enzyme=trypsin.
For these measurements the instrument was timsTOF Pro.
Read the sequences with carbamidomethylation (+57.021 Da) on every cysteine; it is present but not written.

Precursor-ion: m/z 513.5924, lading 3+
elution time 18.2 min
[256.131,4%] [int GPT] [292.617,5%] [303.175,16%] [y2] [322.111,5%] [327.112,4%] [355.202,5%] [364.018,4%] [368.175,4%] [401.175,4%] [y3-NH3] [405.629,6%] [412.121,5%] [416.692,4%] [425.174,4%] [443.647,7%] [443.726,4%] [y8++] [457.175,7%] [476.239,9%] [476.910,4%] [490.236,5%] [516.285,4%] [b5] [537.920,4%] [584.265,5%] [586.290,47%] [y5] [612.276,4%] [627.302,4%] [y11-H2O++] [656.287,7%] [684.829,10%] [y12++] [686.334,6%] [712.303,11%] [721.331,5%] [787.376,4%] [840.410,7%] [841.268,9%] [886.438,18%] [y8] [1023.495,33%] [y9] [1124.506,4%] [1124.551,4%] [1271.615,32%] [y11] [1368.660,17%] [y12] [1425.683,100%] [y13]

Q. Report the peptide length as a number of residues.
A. Length: 14 residues.

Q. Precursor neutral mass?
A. From (m/z − 1.00728) × 3 we get 1537.755 Da.

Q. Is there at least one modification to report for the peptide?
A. None.

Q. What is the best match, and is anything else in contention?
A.
1. IGPTFHGDKPADQR - very strong, 99%

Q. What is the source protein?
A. Phenylalanine--tRNA ligase beta subunit (pheT, Q9A9E5), residues 575 to 588.